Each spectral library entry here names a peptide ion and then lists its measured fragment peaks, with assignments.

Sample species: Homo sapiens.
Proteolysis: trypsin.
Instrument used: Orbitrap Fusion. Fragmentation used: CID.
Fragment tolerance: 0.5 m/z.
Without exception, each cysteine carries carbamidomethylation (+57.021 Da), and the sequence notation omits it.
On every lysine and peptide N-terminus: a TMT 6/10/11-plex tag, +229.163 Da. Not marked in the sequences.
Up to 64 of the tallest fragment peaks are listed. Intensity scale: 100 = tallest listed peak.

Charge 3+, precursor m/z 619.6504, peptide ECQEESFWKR
<pre>
- 1139.3 = 2
- 1082.2 = 2
- 1081.3 = 2
- 1080.3 = 2
- 992.1 = 3
- 974.1 = 2
- 906.3 = 4 = b5 isotope
- 905.2 = 12 = b5
- 863.8 = 3
- 851.8 = 34
- 850.1 = 100
- 848.3 = 2
- 843.3 = 5
- 841.7 = 28 = b9++
- 827.8 = 3
- 814.5 = 8
- 805.4 = 3
- 794.2 = 2
- 777.4 = 4 = b4 isotope
- 776.3 = 13 = b4
- 750.0 = 15 = y9++
- 748.3 = 3
- 741.8 = 3
- 740.7 = 2
- 735.2 = 6
- 701.4 = 6 = y3-NH3
- 691.5 = 2
- 684.3 = 2
- 670.0 = 2
- 661.2 = 3
- 658.4 = 3
- 648.8 = 7
- 647.3 = 6 = b3
- 644.9 = 2
- 613.7 = 5
- 610.8 = 6
- 609.8 = 2
- 607.9 = 3
- 606.0 = 9 = y7++
- 604.4 = 4
- 603.4 = 2
- 601.4 = 3
- 598.7 = 11
- 595.4 = 3
- 589.5 = 8
- 587.6 = 7
- 583.5 = 2
- 562.6 = 4
- 545.4 = 2
- 544.5 = 2
- 541.5 = 28 = y6++
- 532.5 = 5
- 523.7 = 2
- 519.3 = 4 = b2
- 515.4 = 4
- 491.4 = 3
- 477.0 = 39 = y5++
- 472.4 = 3
- 467.8 = 2
- 433.3 = 2 = y4++
- 376.3 = 3
- 359.5 = 6
- 331.3 = 2 = a1
- 230.2 = 6
</pre>
Match probability: 99%

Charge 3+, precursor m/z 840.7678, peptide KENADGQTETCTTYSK
<pre>
- 1506.7 = 6
- 1505.8 = 14
- 1504.8 = 10 = y11
- 1218.3 = 6 = y8
- 1201.2 = 6
- 1183.7 = 14
- 1182.7 = 13
- 1182.0 = 15
- 1174.6 = 5
- 1173.2 = 9
- 1090.3 = 9 = y7 isotope
- 1089.3 = 14 = y7
- 1072.9 = 7 = b15++
- 1064.1 = 5 = b15-H2O++
- 1029.4 = 7 = b14++
- 1020.8 = 9 = b14-H2O++ or b14-NH3++
- 1017.2 = 6
- 1016.2 = 10
- 989.2 = 8 = y6 isotope
- 988.2 = 13 = y6
- 948.1 = 14 = b13++
- 939.2 = 19 = b13-H2O++ or b13-NH3++
- 926.2 = 6
- 898.0 = 6
- 897.2 = 5
- 888.8 = 6
- 831.5 = 5
- 829.1 = 25
- 828.2 = 12 = y5
- 826.0 = 5
- 824.9 = 5
- 824.3 = 5
- 823.0 = 17
- 821.0 = 8
- 820.0 = 5
- 819.2 = 5
- 814.3 = 5
- 813.2 = 5
- 810.6 = 7
- 808.9 = 58
- 807.8 = 7
- 804.6 = 21
- 800.2 = 5
- 777.0 = 13
- 775.9 = 7
- 767.7 = 8
- 766.8 = 19 = b10++
- 758.2 = 13 = b10-H2O++ or b10-NH3++
- 753.0 = 8 = y11++
- 728.5 = 7 = y4 isotope
- 727.4 = 20 = y4
- 716.7 = 43 = b9++
- 707.5 = 9 = b9-H2O++
- 652.0 = 15 = b8++
- 643.0 = 8 = b8-H2O++
- 630.0 = 6
- 627.3 = 7 = y3 isotope
- 626.3 = 17 = y3
- 601.5 = 20 = b7++
- 587.3 = 6 = b1
- 509.0 = 100 = b5++
- 464.3 = 5 = y2 isotope
- 463.3 = 17 = y2
- 376.3 = 5 = y1
</pre>
Match probability: 99%